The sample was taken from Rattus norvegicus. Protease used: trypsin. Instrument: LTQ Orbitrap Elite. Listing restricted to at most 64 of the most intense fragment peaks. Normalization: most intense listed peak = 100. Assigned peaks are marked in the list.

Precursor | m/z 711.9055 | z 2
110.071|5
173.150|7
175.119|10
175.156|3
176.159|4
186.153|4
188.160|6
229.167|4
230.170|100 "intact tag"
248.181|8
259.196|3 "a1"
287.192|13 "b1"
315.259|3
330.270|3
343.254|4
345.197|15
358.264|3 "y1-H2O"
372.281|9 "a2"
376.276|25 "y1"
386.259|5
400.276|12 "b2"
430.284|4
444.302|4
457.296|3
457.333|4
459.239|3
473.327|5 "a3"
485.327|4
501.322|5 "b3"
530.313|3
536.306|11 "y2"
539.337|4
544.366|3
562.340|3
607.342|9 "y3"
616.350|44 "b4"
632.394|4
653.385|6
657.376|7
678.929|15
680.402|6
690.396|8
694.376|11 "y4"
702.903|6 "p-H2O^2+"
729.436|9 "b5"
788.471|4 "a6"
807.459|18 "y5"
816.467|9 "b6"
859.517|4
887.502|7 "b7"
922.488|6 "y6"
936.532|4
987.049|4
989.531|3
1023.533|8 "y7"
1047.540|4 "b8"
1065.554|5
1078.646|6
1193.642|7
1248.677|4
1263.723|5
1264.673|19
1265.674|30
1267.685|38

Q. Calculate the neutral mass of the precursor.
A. Take the m/z, subtract 1.00728, multiply what remains by 2, and you get 1421.796 Da.

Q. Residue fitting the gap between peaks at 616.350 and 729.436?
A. Difference 113.086, in line with leucine or isoleucine (L/I) (residue mass 113.084).

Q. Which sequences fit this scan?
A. (+229.16)-GLTDLSAC(+57.02)K(+229.16) (secure, 99%)

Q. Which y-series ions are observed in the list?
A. y1, y2, y3, y4, y5, y6 and y7.

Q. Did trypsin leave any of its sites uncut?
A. Count: 0.

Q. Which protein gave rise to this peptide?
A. Nucleolar protein 56 (Nop56, F7FCF9), residues 135 to 143 (shared; other genes: 1).